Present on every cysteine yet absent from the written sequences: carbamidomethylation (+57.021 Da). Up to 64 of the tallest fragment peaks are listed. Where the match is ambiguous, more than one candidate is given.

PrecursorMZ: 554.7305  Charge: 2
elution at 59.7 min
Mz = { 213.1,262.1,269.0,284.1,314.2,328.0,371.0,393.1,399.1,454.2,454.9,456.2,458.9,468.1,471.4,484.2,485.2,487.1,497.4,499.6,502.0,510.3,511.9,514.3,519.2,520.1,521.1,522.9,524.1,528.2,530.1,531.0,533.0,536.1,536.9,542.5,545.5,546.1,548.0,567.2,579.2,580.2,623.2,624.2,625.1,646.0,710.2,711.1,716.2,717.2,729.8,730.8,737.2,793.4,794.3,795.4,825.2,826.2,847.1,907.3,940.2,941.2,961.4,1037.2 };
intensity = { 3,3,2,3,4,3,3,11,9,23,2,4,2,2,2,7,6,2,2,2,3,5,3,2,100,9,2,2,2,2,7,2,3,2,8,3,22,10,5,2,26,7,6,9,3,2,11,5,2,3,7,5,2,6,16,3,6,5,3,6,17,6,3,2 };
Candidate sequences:
1) APDDMWMSR: firm
Mods: none
Chemical formula: C46H69N13O15S2
Theoretical neutral mass: 1107.4478 Da
Cleavages seen: 7 of 8
Precursor neutral mass: 1107.446 Da
Peak labels:
* 262.1 = y2
* 393.1 = y3
* 579.2 = y4
* 710.2 = y5
* 825.2 = y6
* 940.2 = y7
* 519.2 = y8 2+
* 284.1 = b3
* 399.1 = b4
* 530.1 = b5
* 716.2 = b6
* 371.0 = a4
* 545.5 = precursor-H2O 2+
* 531.0 = b5 iso1
* 580.2 = y4 iso1
* 711.1 = y5 iso1
* 941.2 = y7 iso1

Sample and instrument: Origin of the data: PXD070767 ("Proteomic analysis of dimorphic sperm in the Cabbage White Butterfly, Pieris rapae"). Biological source: Pieris rapae rapae. Sample details: health: wild-caught adult male. Digestion: trypsin. Instrument: Orbitrap Fusion Lumos; fragmentation: CID. Fragment tolerance: 0.5 m/z.